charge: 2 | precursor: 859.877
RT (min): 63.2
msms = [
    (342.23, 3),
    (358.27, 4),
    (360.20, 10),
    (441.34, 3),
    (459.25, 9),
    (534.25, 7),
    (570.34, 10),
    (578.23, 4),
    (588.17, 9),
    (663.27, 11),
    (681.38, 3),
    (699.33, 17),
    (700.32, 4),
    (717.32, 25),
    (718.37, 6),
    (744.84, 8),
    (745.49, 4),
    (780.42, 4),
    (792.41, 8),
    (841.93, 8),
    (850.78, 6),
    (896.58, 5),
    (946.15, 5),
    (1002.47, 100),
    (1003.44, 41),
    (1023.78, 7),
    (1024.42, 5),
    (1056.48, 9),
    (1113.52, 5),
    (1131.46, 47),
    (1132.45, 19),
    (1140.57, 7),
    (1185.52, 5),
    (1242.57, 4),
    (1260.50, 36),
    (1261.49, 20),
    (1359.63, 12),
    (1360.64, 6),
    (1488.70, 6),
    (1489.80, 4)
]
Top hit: TEEVEEPLEEEEEK (secure, 99%)
Calculated mass: 1717.7418 Da
Annotated peaks: 342.23 (b3-H2O), 360.20 (b3), 441.34 (b4-H2O), 459.25 (b4), 534.25 (y4), 570.34 (b5-H2O), 588.17 (b5), 663.27 (y5), 699.33 (b6-H2O), 717.32 (b6), 718.37 (b6 iso1), 744.84 (y12++), 792.41 (y6), 1002.47 (y8), 1003.44 (y8 iso1), 1056.48 (b9), 1113.52 (y9-H2O), 1131.46 (y9), 1132.45 (y9 iso1), 1185.52 (b10), 1242.57 (y10-H2O), 1260.50 (y10), 1261.49 (y10 iso1), 1359.63 (y11), 1360.64 (y11 iso1), 1488.70 (y12), 1489.80 (y12 iso1)

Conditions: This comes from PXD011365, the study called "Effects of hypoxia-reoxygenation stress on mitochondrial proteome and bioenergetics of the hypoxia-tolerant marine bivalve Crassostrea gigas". This sample is of Magallana gigas origin. Recorded for this sample: material: gill mitochondria; extract: phosphoprotein-enriched mitochondrial proteins. Protease used: trypsin. Precursors were fragmented using CID. Low-resolution MS/MS; allow 0.5 m/z on fragment masses.